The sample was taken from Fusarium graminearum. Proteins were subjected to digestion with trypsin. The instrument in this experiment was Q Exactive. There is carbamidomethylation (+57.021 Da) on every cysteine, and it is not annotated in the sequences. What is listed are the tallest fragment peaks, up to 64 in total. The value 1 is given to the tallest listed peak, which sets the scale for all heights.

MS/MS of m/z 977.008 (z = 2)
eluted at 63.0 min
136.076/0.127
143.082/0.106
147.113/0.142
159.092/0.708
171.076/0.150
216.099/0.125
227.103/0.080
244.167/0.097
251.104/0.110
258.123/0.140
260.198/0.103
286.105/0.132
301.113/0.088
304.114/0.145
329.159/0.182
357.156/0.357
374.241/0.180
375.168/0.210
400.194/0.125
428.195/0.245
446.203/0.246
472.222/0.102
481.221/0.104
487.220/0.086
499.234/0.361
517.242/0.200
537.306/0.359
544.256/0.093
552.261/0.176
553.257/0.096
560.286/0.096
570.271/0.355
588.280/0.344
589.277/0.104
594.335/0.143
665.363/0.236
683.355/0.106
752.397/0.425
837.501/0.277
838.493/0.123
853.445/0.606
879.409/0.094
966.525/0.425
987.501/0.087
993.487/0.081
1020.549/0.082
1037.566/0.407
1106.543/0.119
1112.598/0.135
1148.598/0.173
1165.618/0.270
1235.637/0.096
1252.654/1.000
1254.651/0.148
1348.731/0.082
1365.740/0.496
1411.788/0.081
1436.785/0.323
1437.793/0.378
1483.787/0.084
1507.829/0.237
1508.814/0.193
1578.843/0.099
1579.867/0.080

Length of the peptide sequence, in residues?
The peptide is 18 residues long.

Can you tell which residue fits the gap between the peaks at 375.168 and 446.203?
It works out to 71.035, which fits alanine (A) (residue mass 71.037).

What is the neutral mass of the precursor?
1952.001 Da, which is the difference m/z − 1.00728 multiplied by 2.

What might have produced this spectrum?
STWAAALSQALTSQYNLK - 99%

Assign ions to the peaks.
147.113 [y1+ +K], 260.198 [y2+ +L], 374.241 [y3+ +N], 537.306 [y4+ +Y], 665.363 [y5+ +Q], 752.397 [y6+ +S], 853.445 [y7+ +T], 966.525 [y8+ +L], 1037.566 [y9+ +A], 1165.618 [y10+ +Q], 1252.654 [y11+ +S], 1365.740 [y12+ +L], 1436.785 [y13+ +A], 1507.829 [y14+ +A], 1578.843 [y15+ +A], 375.168 [b3+ +STW], 446.203 [b4+ +A], 517.242 [b5+ +A], 588.280 [b6+ +A], 987.501 [b10+], 1020.549 [y9-NH3+], 1148.598 [y10-NH3+], 1235.637 [y11-NH3+], 171.076 [b2-H2O+], 357.156 [b3-H2O+], 428.195 [b4-H2O+], 499.234 [b5-H2O+], 570.271 [b6-H2O+], 683.355 [b7-H2O+], 560.286 [a6+], 143.082 [int. AA], 216.099 [int. SQ], 258.123 [int. WA], 329.159 [int. WAA], 136.076 [immonium Y], 159.092 [immonium W], 1437.793 [y13+ M+1]

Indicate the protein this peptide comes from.
Uncharacterized protein (MDCFG202_LOCUS358447, A0A2H3GMR8, Gibberella zeae), residues 42 to 59; the same sequence is also encoded elsewhere (other genes: 1).

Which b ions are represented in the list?
b3, b4, b5, b6 and b10.

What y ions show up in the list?
y1, y2, y3, y4, y5, y6, y7, y8, y9, y10, y11, y12, y13, y14 and y15.